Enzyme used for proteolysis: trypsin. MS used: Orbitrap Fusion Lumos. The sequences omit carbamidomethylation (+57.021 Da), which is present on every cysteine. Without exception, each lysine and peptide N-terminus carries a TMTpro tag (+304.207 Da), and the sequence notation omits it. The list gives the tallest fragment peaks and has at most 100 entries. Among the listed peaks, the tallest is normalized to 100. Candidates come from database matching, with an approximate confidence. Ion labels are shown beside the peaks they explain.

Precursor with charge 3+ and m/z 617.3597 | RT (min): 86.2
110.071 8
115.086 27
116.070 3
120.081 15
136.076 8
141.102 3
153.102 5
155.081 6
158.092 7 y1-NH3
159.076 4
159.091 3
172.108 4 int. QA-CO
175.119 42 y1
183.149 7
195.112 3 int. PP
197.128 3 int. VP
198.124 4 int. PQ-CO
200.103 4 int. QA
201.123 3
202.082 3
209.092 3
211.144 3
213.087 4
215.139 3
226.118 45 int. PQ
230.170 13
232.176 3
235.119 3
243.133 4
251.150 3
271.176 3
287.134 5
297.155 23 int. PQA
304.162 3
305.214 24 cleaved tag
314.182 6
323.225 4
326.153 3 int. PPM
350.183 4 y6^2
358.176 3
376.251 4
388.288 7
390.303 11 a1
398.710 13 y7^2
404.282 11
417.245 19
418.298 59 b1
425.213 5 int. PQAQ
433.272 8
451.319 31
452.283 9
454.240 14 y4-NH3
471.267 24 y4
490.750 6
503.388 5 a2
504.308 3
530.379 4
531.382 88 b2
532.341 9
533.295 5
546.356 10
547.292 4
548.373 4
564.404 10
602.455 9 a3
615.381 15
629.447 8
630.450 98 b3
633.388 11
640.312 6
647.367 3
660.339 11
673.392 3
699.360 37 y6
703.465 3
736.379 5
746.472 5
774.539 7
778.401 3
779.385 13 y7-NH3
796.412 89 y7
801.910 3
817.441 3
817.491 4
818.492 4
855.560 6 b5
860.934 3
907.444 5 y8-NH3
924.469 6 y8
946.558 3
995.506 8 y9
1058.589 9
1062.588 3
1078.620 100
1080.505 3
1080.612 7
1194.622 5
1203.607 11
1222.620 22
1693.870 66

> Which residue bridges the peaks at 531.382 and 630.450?
Between the peaks lies a gap of 99.068, matching valine (V), for which the residue mass is 99.068.

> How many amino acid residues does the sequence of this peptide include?
14 residues in total.

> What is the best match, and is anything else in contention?
LLVPQAQPPMPAQR, secure, 99%
Apparently also in the isolation window: LTLADIER, charge 2, m/z 617.87; its peaks: 304.162 = y2 | 417.245 = y3 | 703.465 = b4 | 817.441 = y7 | 818.492 = b5